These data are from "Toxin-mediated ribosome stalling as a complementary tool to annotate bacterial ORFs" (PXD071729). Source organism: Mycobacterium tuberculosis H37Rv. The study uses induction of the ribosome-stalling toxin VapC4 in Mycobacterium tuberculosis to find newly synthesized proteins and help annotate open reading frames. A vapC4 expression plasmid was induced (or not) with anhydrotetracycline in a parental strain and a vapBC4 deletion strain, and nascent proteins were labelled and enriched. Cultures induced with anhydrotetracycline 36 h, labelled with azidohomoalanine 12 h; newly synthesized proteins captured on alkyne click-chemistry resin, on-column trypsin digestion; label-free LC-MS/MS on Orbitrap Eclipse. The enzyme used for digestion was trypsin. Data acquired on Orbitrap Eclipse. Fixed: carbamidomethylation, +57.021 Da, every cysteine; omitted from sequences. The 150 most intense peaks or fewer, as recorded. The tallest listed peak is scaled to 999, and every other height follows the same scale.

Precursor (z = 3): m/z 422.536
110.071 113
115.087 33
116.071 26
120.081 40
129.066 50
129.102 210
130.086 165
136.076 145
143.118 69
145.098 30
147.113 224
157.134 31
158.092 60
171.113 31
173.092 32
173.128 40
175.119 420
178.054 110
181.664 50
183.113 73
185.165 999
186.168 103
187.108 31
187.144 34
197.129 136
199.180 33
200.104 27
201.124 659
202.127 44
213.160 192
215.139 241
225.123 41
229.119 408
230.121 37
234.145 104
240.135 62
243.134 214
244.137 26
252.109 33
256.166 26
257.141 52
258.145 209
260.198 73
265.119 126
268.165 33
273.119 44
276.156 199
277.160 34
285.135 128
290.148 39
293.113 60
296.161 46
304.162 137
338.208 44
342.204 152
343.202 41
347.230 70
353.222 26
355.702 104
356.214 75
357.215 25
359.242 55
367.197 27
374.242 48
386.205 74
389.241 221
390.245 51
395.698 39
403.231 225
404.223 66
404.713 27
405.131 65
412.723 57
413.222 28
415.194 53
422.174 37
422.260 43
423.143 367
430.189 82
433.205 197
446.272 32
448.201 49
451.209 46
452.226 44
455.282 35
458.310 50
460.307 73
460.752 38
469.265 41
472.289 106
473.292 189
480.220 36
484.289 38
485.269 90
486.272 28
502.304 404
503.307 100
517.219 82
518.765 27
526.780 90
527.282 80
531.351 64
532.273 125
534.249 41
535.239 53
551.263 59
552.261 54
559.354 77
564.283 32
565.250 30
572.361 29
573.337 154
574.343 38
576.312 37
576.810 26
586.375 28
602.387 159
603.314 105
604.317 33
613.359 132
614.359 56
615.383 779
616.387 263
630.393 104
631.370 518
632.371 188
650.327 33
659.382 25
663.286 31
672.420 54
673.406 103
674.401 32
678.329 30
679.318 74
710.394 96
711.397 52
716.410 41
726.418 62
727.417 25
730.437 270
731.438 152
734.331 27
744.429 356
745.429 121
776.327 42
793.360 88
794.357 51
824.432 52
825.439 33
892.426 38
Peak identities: 175.119 (y(1)); 433.205 (y(3)); 136.076 (imm Y); 304.162 (y(2)); 285.135 (b(2)); 532.273 (y(4)); 110.071 (imm H); 603.314 (y(5)); 430.189 (b(3)-H2O); 517.219 (b(4)-H2O); 158.092 (y(1)-NH3); 415.194 (y(3)-H2O); 257.141 (a(2)); 448.201 (b(3)); 120.081 (imm F); 604.317 (y(5) M+1); 663.286 (b(5)); 734.331 (b(6))
Ranking:
1. HFYSQAVEER (highly likely)
Chemical formula: C56H80N16O18 | Intensity explained: 12% | Bond coverage: 7 of 9 | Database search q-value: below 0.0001 | Protein match: Bacterioferritin BfrB (bfrB, P9WNE5) | Protein positions: 47-56 | Organism: Mycobacterium tuberculosis | Precursor neutral mass: 1264.586 Da
Probably mixed in: VELVLDR, charge 2, m/z 422.25; its peaks: 229.119 (b(2)); 290.148 (y(2)); 342.204 (b(3)); 403.231 (y(3)); 615.383 (y(5)); 744.429 (y(6))